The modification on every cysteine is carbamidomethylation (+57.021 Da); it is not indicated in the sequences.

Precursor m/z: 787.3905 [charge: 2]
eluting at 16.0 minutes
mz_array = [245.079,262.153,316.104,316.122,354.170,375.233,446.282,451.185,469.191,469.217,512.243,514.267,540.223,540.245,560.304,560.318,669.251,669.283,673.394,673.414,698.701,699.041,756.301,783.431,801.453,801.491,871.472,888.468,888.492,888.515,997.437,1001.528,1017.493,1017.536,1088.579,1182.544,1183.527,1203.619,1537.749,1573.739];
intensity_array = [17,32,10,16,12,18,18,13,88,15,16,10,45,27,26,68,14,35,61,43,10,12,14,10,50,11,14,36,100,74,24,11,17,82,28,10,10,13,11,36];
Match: QLEDAESQINALSR
Estimated confidence: almost certain, 99%
PTMs: none
Chemical formula: C64H108N20O26
Theoretical neutral mass: 1572.7744 Da
Cleavages seen: 9 of 13
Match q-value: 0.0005
Neutral mass: 1572.766 Da
Peak labels: 262.153 (y2 +SR), 375.233 (y3 +L), 560.318 (y5 +NA), 673.394 (y6 +I), 801.453 (y7 +Q), 888.492 (y8 +S), 1017.536 (y9 +E), 1088.579 (y10 +A), 1203.619 (y11 +D), 871.472 (y8-NH3), 354.170 (b3-NH3), 469.191 (b4-NH3), 540.223 (b5-NH3), 669.283 (b6-NH3), 756.301 (b7-NH3), 997.437 (b9-NH3), 1182.544 (b11-NH3), 245.079 (int. ED)

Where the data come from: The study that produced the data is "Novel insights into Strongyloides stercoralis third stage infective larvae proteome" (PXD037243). Sample source (organism): Strongyloides stercoralis. Proteins were subjected to digestion with trypsin. Spectrometer: TripleTOF 5600.